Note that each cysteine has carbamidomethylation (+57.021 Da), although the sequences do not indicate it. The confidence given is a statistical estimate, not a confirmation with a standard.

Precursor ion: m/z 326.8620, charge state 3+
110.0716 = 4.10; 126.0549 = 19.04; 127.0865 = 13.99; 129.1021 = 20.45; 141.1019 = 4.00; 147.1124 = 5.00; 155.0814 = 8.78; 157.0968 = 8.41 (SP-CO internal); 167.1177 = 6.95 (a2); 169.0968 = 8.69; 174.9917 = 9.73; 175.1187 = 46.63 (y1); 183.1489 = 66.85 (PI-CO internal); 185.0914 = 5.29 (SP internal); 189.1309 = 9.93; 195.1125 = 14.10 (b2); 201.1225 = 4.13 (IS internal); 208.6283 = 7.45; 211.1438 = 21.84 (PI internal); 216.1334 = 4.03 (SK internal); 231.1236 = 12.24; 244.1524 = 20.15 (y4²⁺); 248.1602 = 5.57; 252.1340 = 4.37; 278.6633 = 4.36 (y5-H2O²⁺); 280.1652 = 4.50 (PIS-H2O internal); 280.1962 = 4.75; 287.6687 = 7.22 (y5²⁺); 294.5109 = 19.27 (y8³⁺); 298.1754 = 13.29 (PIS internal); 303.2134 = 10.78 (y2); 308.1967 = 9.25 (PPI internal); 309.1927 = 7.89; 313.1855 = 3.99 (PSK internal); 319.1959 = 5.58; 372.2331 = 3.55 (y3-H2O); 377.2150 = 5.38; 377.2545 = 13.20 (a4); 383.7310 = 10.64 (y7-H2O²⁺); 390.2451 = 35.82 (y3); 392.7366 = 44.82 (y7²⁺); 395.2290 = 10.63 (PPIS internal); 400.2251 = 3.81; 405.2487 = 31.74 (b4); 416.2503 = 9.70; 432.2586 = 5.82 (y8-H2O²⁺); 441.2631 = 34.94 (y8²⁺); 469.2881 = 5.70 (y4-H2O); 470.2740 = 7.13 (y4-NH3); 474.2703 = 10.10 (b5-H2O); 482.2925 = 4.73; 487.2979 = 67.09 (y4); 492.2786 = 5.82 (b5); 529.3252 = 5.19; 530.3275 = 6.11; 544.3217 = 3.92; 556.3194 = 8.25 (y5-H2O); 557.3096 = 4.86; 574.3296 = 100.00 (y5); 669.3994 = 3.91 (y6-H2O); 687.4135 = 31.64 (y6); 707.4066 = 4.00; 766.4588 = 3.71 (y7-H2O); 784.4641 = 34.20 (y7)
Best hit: PPPISPSKR
ID confidence: confident
Close rivals: none in contention
Modifications: none
Theoretical neutral mass: 977.5658 Da
From protein: Transcription cofactor vestigial-like protein 4 (VGLL4, Q14135)
Taxon: Homo sapiens
Residues the ladder does not order: none

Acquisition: The origin of the sample is Homo sapiens. Acquired with HCD fragmentation.